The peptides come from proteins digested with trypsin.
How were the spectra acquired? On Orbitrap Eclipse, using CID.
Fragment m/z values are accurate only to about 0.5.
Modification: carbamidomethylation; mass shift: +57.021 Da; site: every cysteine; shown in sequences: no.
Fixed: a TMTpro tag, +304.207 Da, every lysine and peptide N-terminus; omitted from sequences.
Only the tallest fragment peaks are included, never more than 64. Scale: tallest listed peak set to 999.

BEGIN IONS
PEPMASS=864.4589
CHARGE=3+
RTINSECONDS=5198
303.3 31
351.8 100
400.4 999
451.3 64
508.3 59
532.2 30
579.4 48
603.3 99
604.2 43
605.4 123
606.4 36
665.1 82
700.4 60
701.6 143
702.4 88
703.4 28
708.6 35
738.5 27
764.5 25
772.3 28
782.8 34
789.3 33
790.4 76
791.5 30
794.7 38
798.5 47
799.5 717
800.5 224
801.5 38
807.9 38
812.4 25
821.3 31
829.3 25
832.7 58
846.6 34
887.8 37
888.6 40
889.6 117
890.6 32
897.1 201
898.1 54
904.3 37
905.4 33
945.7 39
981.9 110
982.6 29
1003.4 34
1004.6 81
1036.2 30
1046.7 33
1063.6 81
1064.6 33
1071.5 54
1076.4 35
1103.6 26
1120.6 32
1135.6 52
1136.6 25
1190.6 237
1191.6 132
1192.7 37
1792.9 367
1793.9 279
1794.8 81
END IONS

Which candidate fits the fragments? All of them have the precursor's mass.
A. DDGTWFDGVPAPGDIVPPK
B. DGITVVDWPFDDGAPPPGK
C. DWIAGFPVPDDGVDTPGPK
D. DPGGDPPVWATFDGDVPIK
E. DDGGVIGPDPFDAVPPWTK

Result: B, DGITVVDWPFDDGAPPPGK.

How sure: firm
What each peak is: y3++ (303.3); y4++ (351.8); y5++ (400.4); y1 (451.3); y2 (508.3); y9++ (579.4); y3 (605.4); y3 iso1 (606.4); y11++ (701.6); y4 (702.4); y4 iso1 (703.4); b5 (790.4); b5 iso1 (791.5); y12++ (794.7); y5 (799.5); y5 iso1 (800.5); b6 (889.6); b6 iso1 (890.6); b14++ (897.1); b15++ (945.7); b7 (1004.6); b8 (1190.6); b8 iso1 (1191.6); b14 (1792.9); b14 iso1 (1793.9)